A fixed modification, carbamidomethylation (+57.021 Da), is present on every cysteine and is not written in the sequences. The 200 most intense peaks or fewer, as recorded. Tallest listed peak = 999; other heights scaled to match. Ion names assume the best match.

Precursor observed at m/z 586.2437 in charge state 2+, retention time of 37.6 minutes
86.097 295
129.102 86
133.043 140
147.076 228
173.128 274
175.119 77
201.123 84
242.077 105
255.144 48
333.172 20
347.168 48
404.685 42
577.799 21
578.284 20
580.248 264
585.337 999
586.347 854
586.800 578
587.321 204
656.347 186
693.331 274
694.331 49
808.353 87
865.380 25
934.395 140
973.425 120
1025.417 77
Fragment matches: 86.097 is imm L/I, 133.043 is imm C(cam), 147.076 is y(2), 347.168 is b(7) 2+, 404.685 is b(8) 2+, 580.248 is b(6), 693.331 is b(7), 694.331 is b(7) M+1, 808.353 is b(8), 865.380 is b(9), 1025.417 is b(10)
Peptide matches:
1. HAQEGGIDGCAG (fairly high, 90%)
Chemical formula: C45H70N16O19S
Calculated monoisotopic mass: 1170.4724 Da
Matched intensity: 29%
Bonds covered: 5 of 11
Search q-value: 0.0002
Residues the ladder does not order: H1-G6, A11-G12

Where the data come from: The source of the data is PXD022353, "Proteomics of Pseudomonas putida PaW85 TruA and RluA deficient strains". This one is from Pseudomonas putida KT2440. Experimental condition: strain: PaW85 (KT2440 isogenic); material: whole cells; genotype: truA deletion; medium: M9 glucose + casamino acids; time: mid-log phase. The proteins were cleaved with trypsin. The data come from LTQ Orbitrap XL.